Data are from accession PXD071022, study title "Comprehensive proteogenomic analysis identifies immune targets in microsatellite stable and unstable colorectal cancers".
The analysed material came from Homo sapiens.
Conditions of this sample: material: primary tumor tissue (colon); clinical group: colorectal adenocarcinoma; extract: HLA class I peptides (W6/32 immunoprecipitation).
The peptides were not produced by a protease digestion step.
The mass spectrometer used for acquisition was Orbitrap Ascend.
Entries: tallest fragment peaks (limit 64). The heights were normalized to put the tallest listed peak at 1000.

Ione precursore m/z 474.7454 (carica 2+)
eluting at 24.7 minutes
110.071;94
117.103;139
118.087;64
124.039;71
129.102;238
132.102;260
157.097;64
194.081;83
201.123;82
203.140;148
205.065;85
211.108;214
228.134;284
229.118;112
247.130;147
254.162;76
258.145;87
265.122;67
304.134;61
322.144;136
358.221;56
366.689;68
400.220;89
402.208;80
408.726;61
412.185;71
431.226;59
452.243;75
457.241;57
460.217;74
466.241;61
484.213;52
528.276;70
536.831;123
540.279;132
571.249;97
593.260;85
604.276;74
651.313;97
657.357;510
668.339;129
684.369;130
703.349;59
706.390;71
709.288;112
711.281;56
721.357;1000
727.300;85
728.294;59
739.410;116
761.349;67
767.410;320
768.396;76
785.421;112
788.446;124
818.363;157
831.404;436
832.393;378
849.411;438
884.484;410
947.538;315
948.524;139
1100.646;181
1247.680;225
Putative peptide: VQKDGVGM(+15.99)V (prob. 95%)
Modified residues: oxidation on M8
Calculated monoisotopic mass: 947.4746 Da
Intensity explained: 48%
Cleavages seen: 7 of 8
Protein: Serine/arginine-rich splicing factor 9 (SRSF9, Q13242)
Order taken from the database: D4-G5
Ions assigned:
110.071;94 = ?
117.103;139 = ?
118.087;64 = y1
124.039;71 = ?
129.102;238 = ?
132.102;260 = ?
157.097;64 = ?
194.081;83 = ?
201.123;82 = y2-CH4SO
203.140;148 = ?
205.065;85 = ?
211.108;214 = b2-NH3
228.134;284 = b2
229.118;112 = ?
247.130;147 = ?
254.162;76 = ?
258.145;87 = y3-CH4SO
265.122;67 = y2
304.134;61 = y3-H2O
322.144;136 = y3
358.221;56 = ?
366.689;68 = ?
400.220;89 = internal KDGV
402.208;80 = ?
408.726;61 = ?
412.185;71 = ?
431.226;59 = ?
452.243;75 = ?
457.241;57 = ?
460.217;74 = ?
466.241;61 = ?
484.213;52 = ?
528.276;70 = b5
536.831;123 = ?
540.279;132 = ?
571.249;97 = ?
593.260;85 = y6
604.276;74 = ?
651.313;97 = ?
657.357;510 = y7-CH4SO
668.339;129 = ?
684.369;130 = b7
703.349;59 = y7-H2O
706.390;71 = ?
709.288;112 = ?
711.281;56 = ?
721.357;1000 = y7
727.300;85 = ?
728.294;59 = ?
739.410;116 = ?
761.349;67 = ?
767.410;320 = b8-CH4SO
768.396;76 = ?
785.421;112 = y8-CH4SO
788.446;124 = ?
818.363;157 = ?
831.404;436 = b8
832.393;378 = y8-NH3
849.411;438 = y8
884.484;410 = ?
947.538;315 = ?
948.524;139 = ?
1100.646;181 = ?
1247.680;225 = ?